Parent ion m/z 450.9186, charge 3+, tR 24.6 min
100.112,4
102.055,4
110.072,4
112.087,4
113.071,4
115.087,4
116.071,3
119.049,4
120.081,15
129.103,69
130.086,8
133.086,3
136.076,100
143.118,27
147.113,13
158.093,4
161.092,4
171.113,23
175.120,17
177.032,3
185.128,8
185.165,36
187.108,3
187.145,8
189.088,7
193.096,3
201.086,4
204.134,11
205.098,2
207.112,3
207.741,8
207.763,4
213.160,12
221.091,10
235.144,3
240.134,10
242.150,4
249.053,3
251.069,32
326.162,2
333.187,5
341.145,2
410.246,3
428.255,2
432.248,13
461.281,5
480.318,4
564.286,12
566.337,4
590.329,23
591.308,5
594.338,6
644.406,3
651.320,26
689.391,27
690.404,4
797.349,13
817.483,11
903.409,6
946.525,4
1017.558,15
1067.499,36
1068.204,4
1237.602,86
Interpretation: YGLAEKVEKASR 99%
Modifications: none
Explained intensity: 30%
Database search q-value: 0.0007
Protein match: Small ribosomal subunit protein eS24A (RPS24A, P0CX31)
Order taken from the database: A10-S11
Fragment ions: 175.120 y1, 333.187 y3, 461.281 y4, 590.329 y5, 689.391 y6, 817.483 y7, 946.525 y8, 1017.558 y9, 594.338 y11 2+, 221.091 b2, 158.093 y1-NH3, 193.096 a2, 242.150 int. GLA, 102.055 imm. E, 112.087 imm. R-NH3, 136.076 imm. Y

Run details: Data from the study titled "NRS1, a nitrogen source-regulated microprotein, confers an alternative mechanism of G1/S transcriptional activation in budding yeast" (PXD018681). Species of origin: Saccharomyces cerevisiae. Conditions of this sample: strain: S288C (BY4741); material: cells; extract: anti-MYC immunoprecipitate. Proteins were digested with trypsin. The peptides were measured on Q Exactive HF.